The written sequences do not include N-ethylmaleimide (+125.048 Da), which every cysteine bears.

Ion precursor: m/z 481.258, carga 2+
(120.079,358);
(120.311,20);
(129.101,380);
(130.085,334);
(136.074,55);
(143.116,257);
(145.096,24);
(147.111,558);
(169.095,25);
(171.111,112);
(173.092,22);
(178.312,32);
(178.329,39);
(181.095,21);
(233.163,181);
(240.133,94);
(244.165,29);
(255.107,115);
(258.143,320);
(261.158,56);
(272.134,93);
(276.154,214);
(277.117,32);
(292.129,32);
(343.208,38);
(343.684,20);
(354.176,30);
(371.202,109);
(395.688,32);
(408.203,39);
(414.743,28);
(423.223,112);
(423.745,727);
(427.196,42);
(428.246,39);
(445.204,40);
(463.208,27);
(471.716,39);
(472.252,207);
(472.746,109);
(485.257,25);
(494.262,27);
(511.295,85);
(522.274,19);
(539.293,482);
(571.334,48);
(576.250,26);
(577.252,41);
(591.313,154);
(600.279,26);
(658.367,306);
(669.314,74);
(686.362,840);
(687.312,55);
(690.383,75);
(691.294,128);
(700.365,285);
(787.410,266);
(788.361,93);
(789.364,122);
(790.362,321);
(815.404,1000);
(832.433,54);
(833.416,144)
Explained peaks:
147.111 → y1
276.154 → y2
423.223 → y3
494.262 → y4
591.313 → y5
690.383 → y6
423.745 → y7++
272.134 → b2
371.202 → b3
539.293 → b5
686.362 → b6
343.684 → b6++
815.404 → b7
408.203 → b7++
129.101 → y1-H2O
130.085 → y1-NH3
258.143 → y2-H2O
414.743 → y7-H2O++
255.107 → b2-NH3
354.176 → b3-NH3
343.208 → a3
511.295 → a5
658.367 → a6
787.410 → a7
472.252 → parent-H2O++
472.746 → parent-NH3++
169.095 → PA internal
277.117 → FE internal
445.204 → PAFE internal
120.079 → F immonium
Candidate sequences: {"DRVPAFEK": "99%"}
Mods: none; Theoretical neutral mass: 960.5029 Da; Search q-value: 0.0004; Neutral mass: 960.501 Da; Specificity: one end was not made by the enzyme; Order taken from the database: none

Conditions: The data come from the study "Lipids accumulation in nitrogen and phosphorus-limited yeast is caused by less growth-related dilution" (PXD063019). Species in the dataset: Yarrowia lipolytica and Rhodotorula toruloides. Sample details: strain: IFO0880; material: cells; method: label-free data-dependent acquisition, Orbitrap Fusion Lumos. Digestion: trypsin. Ions fragmented via HCD.